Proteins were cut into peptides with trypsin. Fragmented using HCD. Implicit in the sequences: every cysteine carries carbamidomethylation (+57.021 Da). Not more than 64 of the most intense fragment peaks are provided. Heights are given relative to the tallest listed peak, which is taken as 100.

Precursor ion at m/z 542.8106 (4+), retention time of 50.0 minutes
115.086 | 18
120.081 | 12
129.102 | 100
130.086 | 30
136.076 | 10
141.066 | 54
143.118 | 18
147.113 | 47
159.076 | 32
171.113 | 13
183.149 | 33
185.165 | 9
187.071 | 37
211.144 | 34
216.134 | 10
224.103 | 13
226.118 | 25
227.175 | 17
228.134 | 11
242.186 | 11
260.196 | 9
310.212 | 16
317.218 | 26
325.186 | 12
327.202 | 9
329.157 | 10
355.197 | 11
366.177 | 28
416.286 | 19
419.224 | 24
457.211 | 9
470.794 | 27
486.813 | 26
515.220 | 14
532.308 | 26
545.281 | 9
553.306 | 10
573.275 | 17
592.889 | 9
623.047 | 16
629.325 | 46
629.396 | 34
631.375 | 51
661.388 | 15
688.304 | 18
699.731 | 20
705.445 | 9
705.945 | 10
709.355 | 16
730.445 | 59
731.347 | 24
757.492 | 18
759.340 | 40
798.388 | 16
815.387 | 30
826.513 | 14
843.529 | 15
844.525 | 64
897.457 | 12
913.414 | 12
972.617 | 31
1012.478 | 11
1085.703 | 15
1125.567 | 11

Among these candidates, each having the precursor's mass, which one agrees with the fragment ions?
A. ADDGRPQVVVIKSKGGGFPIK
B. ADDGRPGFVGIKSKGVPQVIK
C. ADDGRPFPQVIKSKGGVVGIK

C, namely ADDGRPFPQVIKSKGGVVGIK. Matches among the b and y ions: 7 for A, 7 for B and 18 for C.

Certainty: very high
Fragment matches: 147.113 = y1, 260.196 = y2, 317.218 = y3, 416.286 = y4, 629.396 = y7, 757.492 = y8, 844.525 = y9, 972.617 = y10, 486.813 = y10^2, 1085.703 = y11, 592.889 = y12^2, 705.445 = y14^2, 623.047 = y18^3, 661.388 = y19^3, 699.731 = y20^3, 187.071 = b2, 515.220 = b5, 759.340 = b7, 129.102 = y1-H2O, 130.086 = y1-NH3, 242.186 = y2-H2O, 826.513 = y9-H2O, 159.076 = a2, 731.347 = a7, 325.186 = internal-PQV, 329.157 = internal-DGR, 120.081 = imm(F), 705.945 = y14^2 M+1